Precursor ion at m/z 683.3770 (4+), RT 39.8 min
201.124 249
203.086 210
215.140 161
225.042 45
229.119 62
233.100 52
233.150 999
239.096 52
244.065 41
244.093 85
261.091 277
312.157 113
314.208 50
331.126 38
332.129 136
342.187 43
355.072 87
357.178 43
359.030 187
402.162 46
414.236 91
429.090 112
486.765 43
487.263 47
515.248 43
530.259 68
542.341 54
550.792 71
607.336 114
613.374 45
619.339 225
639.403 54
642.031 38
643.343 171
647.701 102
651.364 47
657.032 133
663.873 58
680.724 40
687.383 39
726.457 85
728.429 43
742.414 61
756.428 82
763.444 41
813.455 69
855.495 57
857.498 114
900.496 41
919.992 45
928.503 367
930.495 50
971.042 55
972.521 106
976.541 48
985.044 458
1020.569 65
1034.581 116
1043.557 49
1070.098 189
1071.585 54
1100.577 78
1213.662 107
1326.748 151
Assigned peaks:
  201.124 VT internal
  203.086 AM internal
  215.140 y2-H2O
  229.119 DL internal
  233.150 y2
  244.093 DQ internal
  261.091 ME internal
  314.208 y3-H2O
  331.126 SQD internal
  332.129 AME internal
  357.178 DQI internal
  402.162 ASQD internal
  414.236 b4
  486.765 b9++
  487.263 b9++ isotope
  550.792 b10++
  607.336 b11++
  613.374 b6
  619.339 b17+++
  657.032 b18+++
  663.873 b12++
  726.457 b7
  763.444 b14++
  857.498 b8
  919.992 b17-NH3++
  928.503 b17++
  972.521 b9
  976.541 b18-NH3++
  985.044 b18++
  1034.581 b19++
  1070.098 b20++
  1100.577 b10
  1213.662 b11
  1326.748 b12
Suggested sequence: AVKDKALMDQIIKASQDLVAMEVTL
Certainty: 99%
Calculated monoisotopic mass: 2729.4707 Da
Error: +3.0 ppm
Explained intensity: 72%
Source protein: Uncharacterized protein (NITMOv2_4476, A0A0K2GIT2)
Position in protein: 133-157
Organism: Nitrospira moscoviensis
Observed mass: 2729.479 Da
Stretches of unproven order: A1-D4, K5-A6, K13-A14, S15-D17, M21-V23, T24-L25

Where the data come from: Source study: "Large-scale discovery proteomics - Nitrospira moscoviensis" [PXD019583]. The sample is from Nitrospira moscoviensis. Experimental condition: strain: M-1; genome: NZ_CP011801.1; material: cells; medium: NOB mineral salts medium with nitrite; setting: membrane bioreactor, steady state; extract: membrane protein fraction (DDM solubilised). Protein digestion was performed with chymotrypsin. Acquisition instrument: Q Exactive.